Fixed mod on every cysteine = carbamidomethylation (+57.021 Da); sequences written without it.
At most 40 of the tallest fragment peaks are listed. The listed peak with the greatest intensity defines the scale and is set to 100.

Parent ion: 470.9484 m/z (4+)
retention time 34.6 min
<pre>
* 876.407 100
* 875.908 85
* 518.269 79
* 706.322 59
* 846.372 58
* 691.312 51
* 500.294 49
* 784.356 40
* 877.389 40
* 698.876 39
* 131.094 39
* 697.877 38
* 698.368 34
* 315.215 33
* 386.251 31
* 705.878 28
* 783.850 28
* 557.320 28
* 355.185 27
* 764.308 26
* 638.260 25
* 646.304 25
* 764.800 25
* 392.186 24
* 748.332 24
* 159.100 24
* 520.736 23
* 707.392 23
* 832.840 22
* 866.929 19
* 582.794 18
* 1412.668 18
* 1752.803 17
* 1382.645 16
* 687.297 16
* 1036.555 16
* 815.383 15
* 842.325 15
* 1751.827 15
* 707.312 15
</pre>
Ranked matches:
1. LCSMEM[Oxidation]GQEHQYHSK | 98%
Modifications: oxidation on M6
Calculated mass: 1879.7651 Da
Error: -0.3 ppm
Backbone bonds with an ion: 8 of 14
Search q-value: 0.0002
Organism: Mus musculus
Observed mass: 1879.764 Da
Matched peaks: {"z1": 131.09, "z3": 355.19, "z5": 646.30, "z6++": 392.19, "z8++": 520.74, "z11++": 687.30, "c5": 638.26, "c7": 842.33, "c12++": 764.31, "c13++": 832.84}

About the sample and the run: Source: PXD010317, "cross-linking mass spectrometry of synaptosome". Taxonomy: Mus musculus. Sample details: run type: fraction series; strain: C57BL/6; material: hippocampus; extract: synaptosome fraction; treatment: DSSO cross-linking; fraction: SCX fraction 19. Proteins were digested with trypsin. How were the spectra acquired? On LTQ Orbitrap Elite, using ETD.